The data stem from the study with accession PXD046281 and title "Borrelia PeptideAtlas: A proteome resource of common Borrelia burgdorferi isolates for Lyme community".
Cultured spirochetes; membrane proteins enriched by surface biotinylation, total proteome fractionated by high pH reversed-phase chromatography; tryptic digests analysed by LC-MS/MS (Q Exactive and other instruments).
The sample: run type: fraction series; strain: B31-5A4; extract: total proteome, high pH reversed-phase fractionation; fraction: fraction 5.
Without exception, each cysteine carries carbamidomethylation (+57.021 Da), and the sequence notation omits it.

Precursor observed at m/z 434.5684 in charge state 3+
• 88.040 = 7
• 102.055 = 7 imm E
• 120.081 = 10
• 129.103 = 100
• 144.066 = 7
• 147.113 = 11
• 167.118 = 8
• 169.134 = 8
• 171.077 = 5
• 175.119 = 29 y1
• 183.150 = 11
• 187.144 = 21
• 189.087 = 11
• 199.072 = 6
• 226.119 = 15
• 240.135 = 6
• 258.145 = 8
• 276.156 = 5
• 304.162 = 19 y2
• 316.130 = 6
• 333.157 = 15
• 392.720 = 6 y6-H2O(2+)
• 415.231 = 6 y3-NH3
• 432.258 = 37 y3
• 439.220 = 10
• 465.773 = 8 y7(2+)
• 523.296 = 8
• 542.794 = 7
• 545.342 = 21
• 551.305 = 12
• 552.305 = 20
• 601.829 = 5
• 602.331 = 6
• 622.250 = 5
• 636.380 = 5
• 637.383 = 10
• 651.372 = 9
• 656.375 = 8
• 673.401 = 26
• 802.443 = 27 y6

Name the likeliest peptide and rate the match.
(+42.01)-NTNKIEQKER
Est. probability: 0.85
Other contenders: (+42.01)-NTNKEIQKER, 0.05
These differ by one swap of neighbours.